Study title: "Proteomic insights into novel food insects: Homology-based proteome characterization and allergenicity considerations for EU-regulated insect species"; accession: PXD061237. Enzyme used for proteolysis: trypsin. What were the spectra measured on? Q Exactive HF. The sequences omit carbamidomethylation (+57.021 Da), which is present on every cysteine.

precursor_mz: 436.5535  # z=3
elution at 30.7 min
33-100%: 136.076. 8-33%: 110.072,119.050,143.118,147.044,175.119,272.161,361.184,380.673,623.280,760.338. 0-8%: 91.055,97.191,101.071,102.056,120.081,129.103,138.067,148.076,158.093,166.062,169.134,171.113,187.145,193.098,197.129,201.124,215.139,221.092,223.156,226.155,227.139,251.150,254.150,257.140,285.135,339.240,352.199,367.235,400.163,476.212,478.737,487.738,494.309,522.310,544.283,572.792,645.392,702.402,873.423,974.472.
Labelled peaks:
- 136.076: immonium Y
- 380.673: y6 2+
- 110.072: immonium H
- 760.338: y6
- 623.280: y5
- 143.118: GL-CO internal
- 361.184: y3
- 175.119: y1
- 272.161: GLT internal
- 187.145: LT-CO internal
- 171.113: GL internal
- 572.792: y10 2+
- 476.212: y4
- 254.150: GLT-H2O internal
- 873.423: y7
- 221.092: b2
- 487.738: y8 2+
- 120.081: immonium F
- 193.098: a2
- 974.472: y8
- 215.139: LT internal
- 251.150: LH internal
- 352.199: TLH internal
- 285.135: HF internal
- 197.129: LT-H2O internal
- 257.140: HF-CO internal
- 544.283: y9 2+
- 158.093: y1-NH3
- 400.163: HFD internal
- 478.737: y8-H2O 2+
- 102.056: immonium E
- 223.156: LH-CO internal
Best match: YGLTLHFDGER (secure)
Mass error: +6.2 ppm
Share of listed intensity explained: 85%
Protein: Vitellogenin A (VgA, A0A1L5LBJ0)
Neutral mass: 1306.639 Da